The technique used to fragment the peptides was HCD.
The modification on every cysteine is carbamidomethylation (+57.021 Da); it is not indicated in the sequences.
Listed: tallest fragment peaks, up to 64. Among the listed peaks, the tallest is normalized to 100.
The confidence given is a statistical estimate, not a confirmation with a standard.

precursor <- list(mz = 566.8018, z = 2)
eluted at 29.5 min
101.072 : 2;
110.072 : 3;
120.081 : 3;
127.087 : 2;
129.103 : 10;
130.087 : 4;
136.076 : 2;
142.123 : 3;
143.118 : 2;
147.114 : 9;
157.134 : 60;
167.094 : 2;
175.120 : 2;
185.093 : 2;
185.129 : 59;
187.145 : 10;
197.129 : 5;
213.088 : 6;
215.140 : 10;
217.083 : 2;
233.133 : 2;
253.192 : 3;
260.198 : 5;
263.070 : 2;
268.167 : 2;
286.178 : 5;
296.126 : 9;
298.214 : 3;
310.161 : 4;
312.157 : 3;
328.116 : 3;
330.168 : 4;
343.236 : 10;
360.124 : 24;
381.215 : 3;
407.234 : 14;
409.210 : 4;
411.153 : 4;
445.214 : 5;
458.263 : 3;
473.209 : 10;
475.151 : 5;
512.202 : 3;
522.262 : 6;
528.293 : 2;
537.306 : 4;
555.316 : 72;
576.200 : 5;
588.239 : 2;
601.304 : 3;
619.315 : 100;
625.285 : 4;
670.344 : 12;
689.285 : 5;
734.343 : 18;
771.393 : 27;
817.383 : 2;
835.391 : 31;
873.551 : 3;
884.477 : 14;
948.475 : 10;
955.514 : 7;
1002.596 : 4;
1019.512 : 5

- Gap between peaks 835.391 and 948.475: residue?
  Delta = 113.084; match: leucine or isoleucine (L/I) (residue mass 113.084).

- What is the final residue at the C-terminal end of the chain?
  K = lysine.

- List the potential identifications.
  LAITDPDM[Oxidation]IK
Est. probability: 0.99

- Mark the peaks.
  y1: 147.114
y2: 260.198
y3: 407.234
y4: 522.262
y5: 619.315
y5++: 310.161
y6: 734.343
y7: 835.391
y8: 948.475
y9: 1019.512
b2: 185.129
b3: 298.214
y1-H2O: 129.103
y1-NH3: 130.087
y3-CH4SO: 343.236
y4-CH4SO: 458.263
y5-CH4SO: 555.316
y5-H2O: 601.304
y6-CH4SO: 670.344
y7-CH4SO: 771.393
y7-H2O: 817.383
y8-CH4SO: 884.477
y9-CH4SO: 955.514
a2: 157.134
DP-CO internal: 185.093
IT-CO internal: 187.145
IT-H2O internal: 197.129
DP internal: 213.088
IT internal: 215.140
TD internal: 217.083
DM[Oxidation] internal: 263.070
AIT-H2O internal: 268.167
AIT internal: 286.178
ITD-H2O internal: 312.157
DPD internal: 328.116
ITD internal: 330.168
PDM[Oxidation] internal: 360.124
PDM[Oxidation]I internal: 473.209
DPDM[Oxidation] internal: 475.151

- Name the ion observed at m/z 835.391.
  m/z 835.391 is labelled y7, which refers to the last 7 residues (TDPDMIK), charge 1+.

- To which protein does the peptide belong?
  Cytochrome P450 3A4 (CYP3A4, P08684), residues 82 to 91 (not unique: other genes encoding it, 1).

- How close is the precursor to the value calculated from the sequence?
  Theoretical m/z = 566.7996, thus error = +4.0 ppm.